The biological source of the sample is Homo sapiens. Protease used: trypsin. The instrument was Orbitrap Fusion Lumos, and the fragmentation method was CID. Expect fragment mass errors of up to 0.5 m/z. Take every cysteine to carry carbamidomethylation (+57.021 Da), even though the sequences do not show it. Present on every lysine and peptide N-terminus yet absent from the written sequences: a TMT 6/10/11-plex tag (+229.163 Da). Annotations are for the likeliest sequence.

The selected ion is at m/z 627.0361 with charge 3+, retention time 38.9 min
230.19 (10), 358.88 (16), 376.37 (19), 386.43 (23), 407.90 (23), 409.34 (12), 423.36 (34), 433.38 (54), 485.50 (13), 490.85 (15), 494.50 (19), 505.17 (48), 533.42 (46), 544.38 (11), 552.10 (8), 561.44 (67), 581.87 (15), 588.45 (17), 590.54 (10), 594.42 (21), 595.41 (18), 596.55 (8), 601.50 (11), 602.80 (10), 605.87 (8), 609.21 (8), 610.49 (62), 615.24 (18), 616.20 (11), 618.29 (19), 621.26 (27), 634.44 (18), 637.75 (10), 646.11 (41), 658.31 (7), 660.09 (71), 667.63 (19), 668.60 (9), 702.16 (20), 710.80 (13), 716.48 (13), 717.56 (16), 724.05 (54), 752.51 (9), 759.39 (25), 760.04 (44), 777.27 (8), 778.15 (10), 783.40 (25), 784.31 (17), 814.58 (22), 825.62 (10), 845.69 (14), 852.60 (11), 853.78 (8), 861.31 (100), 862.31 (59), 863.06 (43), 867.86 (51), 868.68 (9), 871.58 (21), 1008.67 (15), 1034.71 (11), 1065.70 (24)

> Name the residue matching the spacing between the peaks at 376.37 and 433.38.
The gap equals 57.01 and corresponds to glycine (G), which has a residue mass of 57.02.

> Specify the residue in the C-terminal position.
K, that is, lysine.

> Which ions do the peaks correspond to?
{"358.88": "b2++", "376.37": "y1", "407.90": "y6++", "423.36": "b3++", "433.38": "y2", "505.17": "b4++", "533.42": "b5++", "544.38": "y3-NH3", "561.44": "y3", "581.87": "b6++", "601.50": "b7-H2O++", "610.49": "b7++", "621.26": "p-H2O+++", "660.09": "b8++", "716.48": "b2", "717.56": "y5", "724.05": "b9++", "752.51": "b10++", "814.58": "y6", "845.69": "b3", "871.58": "y7", "1008.67": "b4", "1034.71": "y8", "1065.70": "b5"}

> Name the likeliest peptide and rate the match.
KEEYGPGVQGK
Confidence: 0.99

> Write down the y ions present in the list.
y1, y2, y3, y5, y6, y7 and y8.